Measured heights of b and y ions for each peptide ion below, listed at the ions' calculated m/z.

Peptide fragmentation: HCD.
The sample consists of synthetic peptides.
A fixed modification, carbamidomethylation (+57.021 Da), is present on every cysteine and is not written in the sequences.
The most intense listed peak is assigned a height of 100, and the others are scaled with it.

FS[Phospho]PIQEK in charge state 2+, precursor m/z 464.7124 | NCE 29
'147.113','25' y1
'276.155','14' y2
'307.679','20' y5^2
'315.074','36' b2
'404.214','38' y3
'517.298','42' y4
'614.351','100' y5
'781.349','7' y6

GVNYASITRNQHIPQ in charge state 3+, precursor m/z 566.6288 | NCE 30
'136.074','5' imm. Y
'147.076','12' y1
'157.097','17' b2
'244.129','100' y2
'271.140','14' b3
'357.213','6' y3
'434.203','3' b4
'494.272','2' y4
'505.241','1' b5
'597.323','10' y10^2
'632.841','18' y11^2
'671.337','2' b12^2
'705.357','1' b7
'714.373','10' y12^2
'771.395','19' y13^2
'993.522','4' y8
'1193.639','2' y10
'1264.676','1' y11

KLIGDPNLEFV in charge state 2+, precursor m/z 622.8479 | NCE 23
'118.086','7' y1
'242.186','2' b2
'265.155','59' y2
'355.270','6' b3
'394.197','4' y3
'426.253','7' b8^2
'490.774','20' b9^2
'527.319','13' b5
'564.308','25' b10^2
'718.377','7' y6
'738.414','10' b7
'851.499','18' b8
'890.425','2' y8
'980.541','100' b9
'1003.509','2' y9
'1127.609','14' b10

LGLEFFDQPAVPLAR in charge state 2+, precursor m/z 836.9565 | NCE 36
'171.113','20' b2
'175.119','17' y1
'246.156','4' y2
'284.197','15' b3
'359.240','2' y3
'413.239','8' b4
'456.293','74' y4
'555.361','7' y5
'560.308','3' b5
'626.398','8' y6
'707.376','1' b6
'723.451','100' y7
'851.510','54' y8
'966.537','36' y9
'1113.605','33' y10
'1260.674','24' y11
'1389.716','7' y12

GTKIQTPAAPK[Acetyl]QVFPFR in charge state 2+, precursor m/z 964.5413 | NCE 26
'287.171','4' b3
'400.255','21' b4
'419.240','6' y3
'528.314','10' b5
'566.309','5' y4
'629.362','23' b6
'868.489','12' b9
'885.507','9' y15^2
'1060.594','27' y8
'1131.631','5' y9
'1299.721','100' y11
'1400.769','30' y12
'1528.827','26' y13

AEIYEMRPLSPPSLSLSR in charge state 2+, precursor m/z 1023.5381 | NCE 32
'175.119','42' y1
'201.087','20' b2
'262.151','7' y2
'314.171','23' b3
'462.267','9' y4
'477.234','8' b4
'606.277','10' b5
'655.383','5' y12^2
'720.903','94' y13^2
'785.424','6' y14^2
'856.489','49' y8
'893.419','40' b7
'923.498','89' y16^2
'943.521','12' y9
'1103.555','7' b9
'1153.658','100' y11
'1190.587','32' b10
'1584.809','6' b14
'1784.925','5' b16
'1871.957','8' b17

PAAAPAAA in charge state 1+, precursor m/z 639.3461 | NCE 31
'161.092','3' y2
'169.097','37' b2
'232.129','4' y3
'240.134','82' b3
'311.171','69' b4
'329.182','100' y4
'400.219','13' y5
'408.224','12' b5
'479.261','13' b6
'550.298','13' b7

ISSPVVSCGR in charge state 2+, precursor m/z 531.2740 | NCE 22
'201.123','18' b2
'288.155','7' b3
'387.700','88' y7^2
'392.171','4' y3
'431.216','100' y8^2
'474.732','5' y9^2
'479.203','25' y4
'484.277','3' b5
'578.271','22' y5
'583.345','4' b6
'677.340','8' y6
'774.393','50' y7
'861.425','29' y8
'948.457','18' y9

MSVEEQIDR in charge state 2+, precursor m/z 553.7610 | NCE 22
'175.119','10' y1
'219.080','62' b2
'290.146','21' y2
'318.148','15' b3
'395.190','3' y6^2
'403.230','17' y3
'444.725','50' y7^2
'447.191','23' b4
'488.241','15' y8^2
'531.289','33' y4
'576.233','8' b5
'660.331','63' y5
'704.292','6' b6
'789.374','100' y6
'817.376','6' b7
'888.442','72' y7
'932.403','4' b8
'975.474','63' y8